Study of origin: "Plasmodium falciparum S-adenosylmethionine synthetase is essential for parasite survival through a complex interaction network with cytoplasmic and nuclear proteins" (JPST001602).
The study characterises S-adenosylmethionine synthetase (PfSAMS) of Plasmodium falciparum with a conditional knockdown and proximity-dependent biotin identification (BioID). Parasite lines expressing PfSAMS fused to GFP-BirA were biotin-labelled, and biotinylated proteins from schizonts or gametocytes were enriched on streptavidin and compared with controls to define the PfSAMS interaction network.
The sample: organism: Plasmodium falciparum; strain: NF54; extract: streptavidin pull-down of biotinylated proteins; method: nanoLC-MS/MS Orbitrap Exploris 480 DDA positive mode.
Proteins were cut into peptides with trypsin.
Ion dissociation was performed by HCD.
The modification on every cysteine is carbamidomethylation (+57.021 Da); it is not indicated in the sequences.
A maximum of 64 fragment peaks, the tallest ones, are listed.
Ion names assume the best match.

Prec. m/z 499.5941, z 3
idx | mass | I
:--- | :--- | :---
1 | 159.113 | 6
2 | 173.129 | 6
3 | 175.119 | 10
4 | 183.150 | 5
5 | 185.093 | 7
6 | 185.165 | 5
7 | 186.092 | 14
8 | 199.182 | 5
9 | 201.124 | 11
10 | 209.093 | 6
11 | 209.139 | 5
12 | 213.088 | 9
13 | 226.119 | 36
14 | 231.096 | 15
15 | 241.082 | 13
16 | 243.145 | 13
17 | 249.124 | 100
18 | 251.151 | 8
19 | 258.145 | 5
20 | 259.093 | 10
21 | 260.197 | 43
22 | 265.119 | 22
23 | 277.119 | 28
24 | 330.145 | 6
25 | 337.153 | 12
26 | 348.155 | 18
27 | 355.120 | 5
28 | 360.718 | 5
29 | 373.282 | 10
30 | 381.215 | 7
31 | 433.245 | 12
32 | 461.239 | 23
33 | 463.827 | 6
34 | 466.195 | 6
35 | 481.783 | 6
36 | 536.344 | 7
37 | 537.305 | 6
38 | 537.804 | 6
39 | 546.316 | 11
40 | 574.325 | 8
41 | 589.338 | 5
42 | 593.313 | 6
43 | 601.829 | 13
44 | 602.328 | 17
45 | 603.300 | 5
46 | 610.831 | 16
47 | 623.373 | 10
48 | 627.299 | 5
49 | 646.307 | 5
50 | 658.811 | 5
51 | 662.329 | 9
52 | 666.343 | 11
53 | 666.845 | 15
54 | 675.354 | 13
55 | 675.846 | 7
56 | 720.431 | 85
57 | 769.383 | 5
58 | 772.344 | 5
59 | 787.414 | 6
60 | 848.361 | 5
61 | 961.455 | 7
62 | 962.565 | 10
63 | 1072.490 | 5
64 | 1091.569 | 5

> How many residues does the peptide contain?
12 residues long.

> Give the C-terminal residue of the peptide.
K (lysine).

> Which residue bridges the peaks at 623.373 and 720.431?
A difference of 97.058 is observed; it matches proline (P), residue mass 97.053.

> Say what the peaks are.
| m/z | ion |
|---|---|
| 260.20 | y2 |
| 373.28 | y3 |
| 536.34 | y4 |
| 623.37 | y5 |
| 720.43 | y6 |
| 360.72 | y6++ |
| 962.57 | y8 |
| 481.78 | y8++ |
| 546.32 | y9++ |
| 610.83 | y10++ |
| 675.35 | y11++ |
| 277.12 | b2 |
| 675.85 | b11++ |
| 537.31 | y9-H2O++ |
| 537.80 | y9-NH3++ |
| 601.83 | y10-H2O++ |
| 602.33 | y10-NH3++ |
| 666.34 | y11-H2O++ |
| 666.85 | y11-NH3++ |
| 249.12 | a2 |
| 185.09 | internal-PS |
| 231.10 | internal-EE-CO |
| 241.08 | internal-EE-H2O |
| 243.15 | internal-NK |
| 259.09 | internal-EE |
| 330.15 | internal-PSY-H2O |
| 348.16 | internal-PSY |
| 461.24 | internal-PSYI |
| 574.33 | internal-PSYIL |

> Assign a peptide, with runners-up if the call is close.
FEEENKPSYILK 99%

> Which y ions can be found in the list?
y2, y3, y4, y5, y6, y8, y9, y10 and y11.

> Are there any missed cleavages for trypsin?
No missed cleavages.

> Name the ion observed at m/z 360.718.
At m/z 360.718 the ion is y6++, which denotes the last 6 residues (PSYILK), charge 2+.

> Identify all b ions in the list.
b2 and b11.